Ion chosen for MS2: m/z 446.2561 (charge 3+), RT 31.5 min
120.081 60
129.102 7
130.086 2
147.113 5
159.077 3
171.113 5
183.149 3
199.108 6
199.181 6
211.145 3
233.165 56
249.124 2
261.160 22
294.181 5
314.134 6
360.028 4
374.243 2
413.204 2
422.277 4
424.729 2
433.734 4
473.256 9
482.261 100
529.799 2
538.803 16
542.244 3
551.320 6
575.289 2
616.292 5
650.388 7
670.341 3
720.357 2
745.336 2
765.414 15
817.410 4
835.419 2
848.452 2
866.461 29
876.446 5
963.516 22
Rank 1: FIIPTDVEKFK
Chance of being right: 0.99
Error: +2.0 ppm | Explained intensity: 92% | Backbone bonds with an ion: 9 of 10 | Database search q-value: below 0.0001 | From protein: DUF493 domain-containing protein (Celly_3176, F0REH8) | Location: 31-41 | Organism: Cellulophaga lytica | Precursor neutral mass: 1335.746 Da | Order not fixed by the main ion series: F1-I2
Peaks accounted for:
120.08 imm. F
129.10 y1-H2O
130.09 y1-NH3
147.11 y1
171.11 internal PT-CO
183.15 internal IP-CO
199.11 internal PT
211.15 internal IP
233.17 a2
261.16 b2
294.18 y2
314.13 internal PTD
374.24 b3
413.20 internal PTDV
422.28 y3
424.73 y7-H2O²⁺
433.73 y7²⁺
473.26 y8-H2O²⁺
482.26 y8²⁺
529.80 y9-H2O²⁺
538.80 y9²⁺
542.24 internal PTDVE
551.32 y4
650.39 y5
670.34 internal PTDVEK
765.41 y6
848.45 y7-H2O
866.46 y7
963.52 y8

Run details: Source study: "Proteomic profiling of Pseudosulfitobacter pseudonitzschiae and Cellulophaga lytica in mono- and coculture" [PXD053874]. The study covers Cellulophaga lytica and Pseudosulfitobacter pseudonitzschiae. Sample conditions: material: cells from agar colonies; medium: RMAR agar (1.2% agar). Digestion was done with trypsin. Note that the data were acquired on Orbitrap Exploris 480 with HCD fragmentation.